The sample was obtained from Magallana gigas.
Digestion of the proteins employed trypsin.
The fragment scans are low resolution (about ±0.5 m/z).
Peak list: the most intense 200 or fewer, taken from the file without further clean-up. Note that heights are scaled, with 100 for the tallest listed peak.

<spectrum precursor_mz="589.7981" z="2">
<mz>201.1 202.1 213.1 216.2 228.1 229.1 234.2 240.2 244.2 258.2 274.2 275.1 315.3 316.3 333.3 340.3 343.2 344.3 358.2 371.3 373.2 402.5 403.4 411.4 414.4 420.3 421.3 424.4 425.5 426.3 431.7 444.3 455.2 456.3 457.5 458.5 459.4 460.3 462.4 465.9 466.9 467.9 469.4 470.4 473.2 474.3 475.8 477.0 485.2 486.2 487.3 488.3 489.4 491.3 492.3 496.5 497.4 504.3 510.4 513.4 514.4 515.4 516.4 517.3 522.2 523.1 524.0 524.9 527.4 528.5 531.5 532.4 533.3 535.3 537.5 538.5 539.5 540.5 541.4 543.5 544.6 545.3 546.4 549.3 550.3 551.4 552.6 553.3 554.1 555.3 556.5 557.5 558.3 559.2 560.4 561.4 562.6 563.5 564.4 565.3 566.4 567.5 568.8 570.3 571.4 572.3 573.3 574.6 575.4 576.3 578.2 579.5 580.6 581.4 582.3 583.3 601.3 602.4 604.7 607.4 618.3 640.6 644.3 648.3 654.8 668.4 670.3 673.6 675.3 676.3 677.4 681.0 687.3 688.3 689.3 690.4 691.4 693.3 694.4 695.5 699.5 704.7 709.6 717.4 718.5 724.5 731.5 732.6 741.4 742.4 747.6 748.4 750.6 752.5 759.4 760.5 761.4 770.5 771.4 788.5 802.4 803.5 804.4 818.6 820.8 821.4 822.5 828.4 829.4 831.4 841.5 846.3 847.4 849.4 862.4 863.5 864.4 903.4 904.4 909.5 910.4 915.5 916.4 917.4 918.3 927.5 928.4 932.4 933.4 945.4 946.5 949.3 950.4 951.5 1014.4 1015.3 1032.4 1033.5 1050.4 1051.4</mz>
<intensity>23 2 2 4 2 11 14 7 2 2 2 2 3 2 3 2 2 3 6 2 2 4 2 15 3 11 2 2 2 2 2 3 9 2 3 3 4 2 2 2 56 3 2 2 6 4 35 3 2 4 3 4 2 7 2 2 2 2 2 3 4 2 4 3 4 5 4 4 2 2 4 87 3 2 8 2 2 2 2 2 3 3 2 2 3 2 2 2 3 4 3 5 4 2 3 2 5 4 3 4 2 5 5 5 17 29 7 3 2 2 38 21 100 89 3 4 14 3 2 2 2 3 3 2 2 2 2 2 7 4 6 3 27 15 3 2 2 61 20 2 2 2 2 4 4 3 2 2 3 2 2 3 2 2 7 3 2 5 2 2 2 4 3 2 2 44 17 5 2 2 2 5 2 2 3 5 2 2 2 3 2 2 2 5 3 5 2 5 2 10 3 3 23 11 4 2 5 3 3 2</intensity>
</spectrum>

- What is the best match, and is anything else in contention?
  DLEKDSASVSK
Chance of being right: 99%

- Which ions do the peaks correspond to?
  a_2 (201.1), b_2 (229.1), y_2 (234.2), y_3 (333.3), b_3 (358.2), y_8(2+) (411.4), y_4 (420.3), y_4 iso1 (421.3), y_9-H2O(2+) (466.9), y_9(2+) (475.8), b_4 (486.2), y_5 (491.3), y_5 iso1 (492.3), y_10(2+) (532.4), y_6 (578.2), precursor-H2O(2+) (580.6), b_5-H2O (583.3), b_5 (601.3), b_5 iso1 (602.4), y_7-H2O (675.3), y_7 (693.3), y_7 iso1 (694.4), b_7-H2O (741.4), b_7-H2O iso1 (742.4), b_7 (759.4), b_7 iso1 (760.5), y_8-H2O (803.5), y_8 (821.4), y_8 iso1 (822.5), b_8-H2O (828.4), b_8 (846.3), b_8 iso1 (847.4), y_9-H2O (932.4), b_9 (945.4), b_9 iso1 (946.5), y_9 (950.4), y_9 iso1 (951.5), b_10 (1032.4), b_10 iso1 (1033.5)

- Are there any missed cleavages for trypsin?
  Yes, 1; the enzyme did not cut after K4.

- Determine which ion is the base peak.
  m/z: 580.6 | Ion: precursor-H2O(2+) | Description: the whole peptide after loss of water

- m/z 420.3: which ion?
  At m/z 420.3: y_4, corresponding to the last 4 residues (SVSK), charge 1+.